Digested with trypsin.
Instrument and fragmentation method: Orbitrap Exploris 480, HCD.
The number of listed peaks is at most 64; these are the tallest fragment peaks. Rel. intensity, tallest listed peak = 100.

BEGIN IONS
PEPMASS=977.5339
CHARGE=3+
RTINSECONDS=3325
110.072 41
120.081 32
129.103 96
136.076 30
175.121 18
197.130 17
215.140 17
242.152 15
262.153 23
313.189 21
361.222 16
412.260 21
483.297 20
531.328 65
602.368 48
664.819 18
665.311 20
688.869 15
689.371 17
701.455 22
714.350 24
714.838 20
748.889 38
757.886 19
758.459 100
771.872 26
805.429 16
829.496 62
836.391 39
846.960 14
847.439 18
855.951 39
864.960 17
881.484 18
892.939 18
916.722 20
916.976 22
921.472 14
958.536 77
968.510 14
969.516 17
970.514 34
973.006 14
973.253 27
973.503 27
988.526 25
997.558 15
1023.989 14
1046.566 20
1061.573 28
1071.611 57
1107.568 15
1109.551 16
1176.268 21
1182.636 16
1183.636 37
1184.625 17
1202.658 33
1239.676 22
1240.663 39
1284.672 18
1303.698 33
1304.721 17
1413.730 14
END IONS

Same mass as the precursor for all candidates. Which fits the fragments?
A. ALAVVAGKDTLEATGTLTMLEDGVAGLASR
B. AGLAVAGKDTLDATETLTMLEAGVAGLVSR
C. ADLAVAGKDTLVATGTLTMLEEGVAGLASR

AGLAVAGKDTLDATETLTMLEAGVAGLVSR, choice B. b and y ions matched in the spectrum: 3 for A, 21 for B and 2 for C.

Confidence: strong
Annotation:
- 175.121: y1
- 262.153: y2
- 361.222: y3
- 531.328: y5
- 602.368: y6
- 758.459: y8
- 829.496: y9
- 958.536: y10
- 1071.611: y11
- 1202.658: y12
- 1303.698: y13
- 242.152: b3
- 313.189: b4
- 412.260: b5
- 483.297: b6
- 997.558: b11
- 1183.636: b13
- 1284.672: b14
- 1413.730: b15
- 757.886: b16^2+
- 864.960: b18^2+
- 748.889: b16-H2O^2+
- 805.429: b17-H2O^2+
- 855.951: b18-H2O^2+
- 921.472: b19-H2O^2+
- 197.130: internal-TL-H2O
- 215.140: internal-TL